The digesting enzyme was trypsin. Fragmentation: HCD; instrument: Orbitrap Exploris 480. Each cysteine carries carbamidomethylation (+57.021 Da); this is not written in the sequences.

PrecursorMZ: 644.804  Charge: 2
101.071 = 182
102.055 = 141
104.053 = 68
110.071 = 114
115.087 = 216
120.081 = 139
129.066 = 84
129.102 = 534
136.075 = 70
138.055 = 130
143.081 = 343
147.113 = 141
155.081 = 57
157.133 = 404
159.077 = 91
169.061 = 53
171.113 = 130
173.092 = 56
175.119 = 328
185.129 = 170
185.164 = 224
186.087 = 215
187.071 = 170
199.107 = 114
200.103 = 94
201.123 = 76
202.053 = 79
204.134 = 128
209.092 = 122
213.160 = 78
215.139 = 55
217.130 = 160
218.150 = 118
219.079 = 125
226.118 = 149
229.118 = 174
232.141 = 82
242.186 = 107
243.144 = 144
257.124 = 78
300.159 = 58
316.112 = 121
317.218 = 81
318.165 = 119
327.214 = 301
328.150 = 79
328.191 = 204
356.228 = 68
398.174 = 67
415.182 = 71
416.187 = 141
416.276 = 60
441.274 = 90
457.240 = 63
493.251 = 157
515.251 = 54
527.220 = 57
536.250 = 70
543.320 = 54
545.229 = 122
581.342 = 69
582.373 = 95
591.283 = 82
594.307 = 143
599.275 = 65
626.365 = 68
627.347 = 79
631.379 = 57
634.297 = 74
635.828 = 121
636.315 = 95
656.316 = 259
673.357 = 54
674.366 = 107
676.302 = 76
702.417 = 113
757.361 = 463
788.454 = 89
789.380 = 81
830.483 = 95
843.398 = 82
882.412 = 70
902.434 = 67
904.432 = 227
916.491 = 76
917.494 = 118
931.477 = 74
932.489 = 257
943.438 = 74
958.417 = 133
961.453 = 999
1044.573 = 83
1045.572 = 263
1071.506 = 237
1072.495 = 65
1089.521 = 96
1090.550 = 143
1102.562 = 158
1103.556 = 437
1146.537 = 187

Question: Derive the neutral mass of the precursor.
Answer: From (m/z − 1.00728) × 2 we get 1287.593 Da.

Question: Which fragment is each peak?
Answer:
961.453 y_8
757.361 y_6
143.081 b_2
175.119 y_1
656.316 y_5
1071.506 y_9-H2O
904.432 y_7
115.087 a_2
1146.537 y_10
101.071 Imm-Q
493.251 y_4
120.081 Imm-F
1089.521 y_9
200.103 b_3
232.141 y_2
257.124 int. AGQ
943.438 y_8-H2O
136.075 Imm-Y
536.250 y_9-H2O(2+)

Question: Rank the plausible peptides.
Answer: AAGQGFTYNFGR - confident

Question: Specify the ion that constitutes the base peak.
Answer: m/z 961.453 corresponds to y_8, i.e. the last 8 residues (GFTYNFGR), charge 1+.

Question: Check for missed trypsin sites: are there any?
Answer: Missed sites: 0.